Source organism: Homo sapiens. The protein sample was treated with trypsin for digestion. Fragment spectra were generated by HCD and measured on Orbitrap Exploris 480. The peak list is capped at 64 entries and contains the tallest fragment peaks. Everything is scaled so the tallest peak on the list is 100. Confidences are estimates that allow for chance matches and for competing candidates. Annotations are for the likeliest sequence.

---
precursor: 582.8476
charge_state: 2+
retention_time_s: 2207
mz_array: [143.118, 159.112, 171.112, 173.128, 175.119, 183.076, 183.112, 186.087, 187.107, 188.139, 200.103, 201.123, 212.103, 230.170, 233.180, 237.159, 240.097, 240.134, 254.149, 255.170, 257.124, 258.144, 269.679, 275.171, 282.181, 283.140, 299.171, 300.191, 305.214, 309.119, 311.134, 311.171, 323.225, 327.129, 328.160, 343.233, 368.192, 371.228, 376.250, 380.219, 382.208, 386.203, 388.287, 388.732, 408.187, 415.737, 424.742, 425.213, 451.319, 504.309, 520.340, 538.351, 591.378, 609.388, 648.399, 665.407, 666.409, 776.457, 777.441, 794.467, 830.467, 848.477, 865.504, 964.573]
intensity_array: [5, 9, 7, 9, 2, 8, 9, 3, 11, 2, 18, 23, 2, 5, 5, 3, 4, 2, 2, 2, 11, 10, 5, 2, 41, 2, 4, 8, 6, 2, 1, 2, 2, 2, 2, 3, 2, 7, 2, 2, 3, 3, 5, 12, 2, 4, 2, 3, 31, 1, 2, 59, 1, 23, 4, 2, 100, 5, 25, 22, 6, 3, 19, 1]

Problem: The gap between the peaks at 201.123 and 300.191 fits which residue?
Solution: The peaks are 99.068 apart, matching valine (V) with residue mass 99.068.

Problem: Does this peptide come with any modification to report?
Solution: Yes, this peptide has a TMTpro tag on K9.

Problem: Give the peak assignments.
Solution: y1 = 451.319, y2 = 538.351, y3 = 609.388, y4 = 666.409, y5 = 794.467, y6 = 865.504, y7 = 964.573, b2 = 201.123, b3 = 300.191, b4 = 371.228, y2-H2O = 520.340, y3-H2O = 591.378, y4-H2O = 648.399, y5-H2O = 776.457, y5-NH3 = 777.441, y5-H2O^2 = 388.732, y6-NH3 = 848.477, y6-NH3^2 = 424.742, b2-H2O = 183.112, b3-H2O = 282.181, a2 = 173.128, a4 = 343.233, internal VA-CO = 143.118, internal SV-CO = 159.112, internal VA = 171.112, internal QG = 186.087, internal SV = 187.107, internal AQ = 200.103, internal SVA-H2O = 240.134, internal AQG = 257.124, internal SVA = 258.144, internal VAQ = 299.171, internal AQGA = 328.160, internal SVAQ = 386.203, intact tag = 305.214

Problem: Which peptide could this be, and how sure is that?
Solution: ISVAQGASK(+304.21) (99%)

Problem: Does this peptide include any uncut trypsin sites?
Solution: No.

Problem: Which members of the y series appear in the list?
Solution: y1, y2, y3, y4, y5, y6 and y7.

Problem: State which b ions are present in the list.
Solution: b2, b3 and b4.